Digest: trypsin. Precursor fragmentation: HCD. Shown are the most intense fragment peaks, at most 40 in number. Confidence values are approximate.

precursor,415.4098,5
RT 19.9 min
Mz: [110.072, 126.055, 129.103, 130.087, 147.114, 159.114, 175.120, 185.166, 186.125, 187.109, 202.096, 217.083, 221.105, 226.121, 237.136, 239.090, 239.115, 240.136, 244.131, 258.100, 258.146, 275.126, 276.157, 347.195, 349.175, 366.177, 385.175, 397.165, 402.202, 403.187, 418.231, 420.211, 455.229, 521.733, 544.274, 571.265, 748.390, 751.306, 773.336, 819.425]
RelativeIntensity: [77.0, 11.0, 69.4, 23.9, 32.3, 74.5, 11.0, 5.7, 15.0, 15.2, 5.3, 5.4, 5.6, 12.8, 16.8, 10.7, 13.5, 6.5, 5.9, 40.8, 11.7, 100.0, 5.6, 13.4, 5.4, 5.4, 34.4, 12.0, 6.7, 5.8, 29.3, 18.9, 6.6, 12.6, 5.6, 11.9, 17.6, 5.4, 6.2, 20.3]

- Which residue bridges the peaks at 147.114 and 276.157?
  The gap amounts to 129.043; the matching residue is glutamate (E) at residue mass 129.043.

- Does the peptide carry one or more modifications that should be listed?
  Negative.

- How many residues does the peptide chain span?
  It has 19 residues.

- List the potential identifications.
  HHQASETHNVIASDKAAEK
P(correct): 99%

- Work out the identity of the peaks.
    110.072 immonium H
  129.103 y1-H2O
  130.087 y1-NH3
  147.114 y1
  202.096 b3++
  217.083 internal SE
  221.105 internal TH-H2O
  239.115 internal TH
  244.131 internal DK
  258.146 y2-H2O
  275.126 b2
  276.157 y2
  347.195 y3
  385.175 b3-H2O
  402.202 internal ASDK
  403.187 b3
  418.231 y4
  521.733 b9++
  571.265 b10++
  748.390 y7
  773.336 b7-H2O
  819.425 y8

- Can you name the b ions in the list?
  b2, b3, b9 and b10.

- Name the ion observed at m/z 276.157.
  What appears at m/z 276.157 is y2, namely the last 2 residues (EK), charge 1+.

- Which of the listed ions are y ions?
  y1, y2, y3, y4, y7 and y8.